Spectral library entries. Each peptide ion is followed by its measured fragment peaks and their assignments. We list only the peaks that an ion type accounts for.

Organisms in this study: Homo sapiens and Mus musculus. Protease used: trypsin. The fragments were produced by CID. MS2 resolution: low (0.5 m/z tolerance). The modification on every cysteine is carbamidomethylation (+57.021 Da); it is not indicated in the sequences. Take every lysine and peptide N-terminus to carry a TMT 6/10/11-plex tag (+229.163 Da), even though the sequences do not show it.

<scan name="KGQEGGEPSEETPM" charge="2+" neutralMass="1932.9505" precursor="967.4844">
<mz_values>587.4 729.6 790.3 794.0 835.3 844.5 901.4 1144.4 1145.5 1669.5 1687.6</mz_values>
<intensity_values>6 19 5 50 32 100 12 30 13 4 3</intensity_values>
<annotation>"b_1" "b_10^2+" "y_7" "b_11^2+" "b_12-H2O^2+" "b_12^2+" "b_4" "b_7" "b_7 iso1" "b_12-H2O" "b_12"</annotation>
</scan>
Confidence: 0.99

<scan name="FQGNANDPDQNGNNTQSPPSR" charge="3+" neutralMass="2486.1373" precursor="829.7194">
<mz_values>456.1 457.1 543.1 586.4 747.4 756.4 772.3 801.3 858.4 861.3 886.3 900.0 908.9 973.0 976.3 977.5 1007.6 1016.5 1057.3 1188.2</mz_values>
<intensity_values>56 10 24 3 10 14 4 5 11 5 2 3 11 15 21 6 29 100 3 4</intensity_values>
<annotation>"y_4" "y_4 iso1" "y_5" "y_11^2+" "b_5 or y_14-H2O^2+" "y_14^2+" "y_7" "b_13^2+" "b_14^2+" "b_6" "y_8" "b_15-H2O^2+" "b_15^2+" "b_16^2+" "b_7" "b_7 iso1" "b_17-H2O^2+" "b_17^2+" "y_10" "b_9"</annotation>
</scan>
Confidence: 0.99